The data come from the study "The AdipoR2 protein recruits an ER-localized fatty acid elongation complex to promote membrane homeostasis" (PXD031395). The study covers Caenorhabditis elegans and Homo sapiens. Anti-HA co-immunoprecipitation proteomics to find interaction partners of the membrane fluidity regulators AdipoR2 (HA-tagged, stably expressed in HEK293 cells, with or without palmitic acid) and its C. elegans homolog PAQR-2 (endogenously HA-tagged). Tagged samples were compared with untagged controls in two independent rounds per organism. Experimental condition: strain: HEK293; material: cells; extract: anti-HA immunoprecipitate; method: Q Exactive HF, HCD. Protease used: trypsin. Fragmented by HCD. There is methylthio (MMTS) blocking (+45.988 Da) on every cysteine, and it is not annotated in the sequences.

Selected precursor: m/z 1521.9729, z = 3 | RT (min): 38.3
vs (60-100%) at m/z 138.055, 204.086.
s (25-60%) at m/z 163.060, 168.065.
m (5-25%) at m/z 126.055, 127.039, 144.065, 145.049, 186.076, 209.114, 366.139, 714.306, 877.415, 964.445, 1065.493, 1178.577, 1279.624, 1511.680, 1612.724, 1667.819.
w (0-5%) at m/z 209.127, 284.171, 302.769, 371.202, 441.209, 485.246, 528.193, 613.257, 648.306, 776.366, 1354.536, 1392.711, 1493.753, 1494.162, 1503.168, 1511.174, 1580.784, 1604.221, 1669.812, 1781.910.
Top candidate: TPQNSADCTYN[+1540.5285]LSSTLTLTSTQYNSHK picked at isotope +2
Assignment confidence: 90%
Modified residues: an N-glycan of composition HexNAc2Hex7 on N11
Chemical formula: C183H293N37O93S2
Measured neutral mass: 4562.897 Da (M+2 peak)
Residues the ladder does not order: T1-N4, S5-D7, C8-L12, H26-K27
Peak labels: 138.055 (HexNAc fragment oxonium), 144.065 (HexNAc fragment oxonium), 168.065 (HexNAc-2H2O oxonium), 186.076 (HexNAc-H2O oxonium), 204.086 (HexNAc oxonium), 284.171 (y2), 366.139 (HexHexNAc oxonium), 371.202 (y3), 441.209 (b4), 485.246 (y4), 528.193 (Hex2HexNAc oxonium), 613.257 (PQNSAD internal), 648.306 (y5), 714.306 (b7), 776.366 (y6), 877.415 (y7), 964.445 (y8), 1065.493 (y9), 1178.577 (y10), 1279.624 (y11), 1354.536 (b12), 1392.711 (y12), 1493.753 (y13), 1511.174 (Y0++), 1511.680 (Y0++ iso1), 1580.784 (y14), 1612.724 (Y1++), 1667.819 (y15)